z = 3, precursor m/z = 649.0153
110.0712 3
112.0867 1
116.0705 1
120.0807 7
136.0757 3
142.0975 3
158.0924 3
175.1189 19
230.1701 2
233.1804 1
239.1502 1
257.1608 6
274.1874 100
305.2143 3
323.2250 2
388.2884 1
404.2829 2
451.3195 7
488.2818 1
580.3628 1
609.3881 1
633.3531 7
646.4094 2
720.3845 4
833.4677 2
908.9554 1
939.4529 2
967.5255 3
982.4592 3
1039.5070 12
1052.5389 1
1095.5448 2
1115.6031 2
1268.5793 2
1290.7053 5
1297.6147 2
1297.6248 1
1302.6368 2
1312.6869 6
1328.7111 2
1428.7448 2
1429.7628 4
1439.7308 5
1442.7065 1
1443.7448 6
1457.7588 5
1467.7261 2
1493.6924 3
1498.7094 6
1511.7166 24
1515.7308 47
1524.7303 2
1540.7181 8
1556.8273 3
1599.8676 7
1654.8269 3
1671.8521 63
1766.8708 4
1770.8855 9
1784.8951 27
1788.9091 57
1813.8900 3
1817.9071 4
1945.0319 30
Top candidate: unknown
Observed mass: 1944.024 Da

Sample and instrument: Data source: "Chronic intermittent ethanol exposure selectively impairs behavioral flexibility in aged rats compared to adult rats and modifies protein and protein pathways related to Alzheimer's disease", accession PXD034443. Taxon: Rattus norvegicus. Recorded for this sample: material: hippocampus; time: young adult (8 weeks old at start); tmt mix: ethanol gavage and water gavage rats; fraction: 22. The protein sample was treated with trypsin for digestion. Measurements were performed with Q Exactive HF as the instrument.